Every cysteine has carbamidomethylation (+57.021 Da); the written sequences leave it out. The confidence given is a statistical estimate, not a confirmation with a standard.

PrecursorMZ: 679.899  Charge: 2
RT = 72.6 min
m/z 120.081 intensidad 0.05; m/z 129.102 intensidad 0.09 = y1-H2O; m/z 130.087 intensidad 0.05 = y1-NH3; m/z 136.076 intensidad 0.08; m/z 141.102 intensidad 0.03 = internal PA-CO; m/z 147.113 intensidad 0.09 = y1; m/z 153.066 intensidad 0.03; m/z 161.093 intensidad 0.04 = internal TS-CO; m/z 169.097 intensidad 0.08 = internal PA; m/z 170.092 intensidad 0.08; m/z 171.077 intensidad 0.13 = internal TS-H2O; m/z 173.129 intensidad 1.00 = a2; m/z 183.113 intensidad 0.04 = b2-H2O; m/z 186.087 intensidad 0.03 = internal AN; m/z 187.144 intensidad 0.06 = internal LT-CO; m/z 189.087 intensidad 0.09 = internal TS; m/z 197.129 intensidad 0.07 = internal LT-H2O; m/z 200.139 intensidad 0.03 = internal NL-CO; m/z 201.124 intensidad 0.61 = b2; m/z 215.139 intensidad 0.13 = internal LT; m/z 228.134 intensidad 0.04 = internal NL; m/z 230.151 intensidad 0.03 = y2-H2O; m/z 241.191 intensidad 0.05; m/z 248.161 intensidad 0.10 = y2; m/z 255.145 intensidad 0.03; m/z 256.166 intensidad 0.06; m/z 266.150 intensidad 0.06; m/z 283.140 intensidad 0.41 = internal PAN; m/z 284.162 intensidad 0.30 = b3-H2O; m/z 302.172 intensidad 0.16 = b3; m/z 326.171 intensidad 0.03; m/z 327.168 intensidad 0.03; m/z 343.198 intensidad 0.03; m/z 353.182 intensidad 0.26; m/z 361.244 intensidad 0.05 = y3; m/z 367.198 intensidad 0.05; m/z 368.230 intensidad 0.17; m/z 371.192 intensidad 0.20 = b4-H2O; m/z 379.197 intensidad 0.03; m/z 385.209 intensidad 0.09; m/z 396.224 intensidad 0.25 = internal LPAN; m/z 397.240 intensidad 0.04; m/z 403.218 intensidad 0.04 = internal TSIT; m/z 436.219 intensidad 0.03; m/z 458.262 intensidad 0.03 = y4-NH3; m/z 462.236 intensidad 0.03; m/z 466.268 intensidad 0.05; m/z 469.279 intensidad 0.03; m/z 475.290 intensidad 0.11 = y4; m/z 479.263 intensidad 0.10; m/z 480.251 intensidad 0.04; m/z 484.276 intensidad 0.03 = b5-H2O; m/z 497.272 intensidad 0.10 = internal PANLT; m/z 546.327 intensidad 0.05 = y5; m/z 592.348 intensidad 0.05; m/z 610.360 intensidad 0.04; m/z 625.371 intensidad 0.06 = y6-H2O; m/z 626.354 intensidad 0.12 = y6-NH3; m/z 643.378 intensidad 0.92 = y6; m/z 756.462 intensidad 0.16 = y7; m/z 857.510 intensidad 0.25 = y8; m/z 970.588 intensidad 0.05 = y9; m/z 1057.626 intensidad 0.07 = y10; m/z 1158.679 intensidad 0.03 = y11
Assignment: SLTSITLPANLTK - 99%
Calculated monoisotopic mass: 1357.7817 Da | Explained intensity: 80% | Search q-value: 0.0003 | Species: Treponema denticola | Order not shown by the fragments: S1-L2

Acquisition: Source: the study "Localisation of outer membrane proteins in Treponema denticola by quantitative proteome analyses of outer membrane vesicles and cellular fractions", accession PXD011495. Species of origin: Treponema denticola ATCC 35405. Recorded for this sample: strain: ATCC 35405. The protein sample was treated with trypsin for digestion. Fragmentation: HCD; instrument: Q Exactive.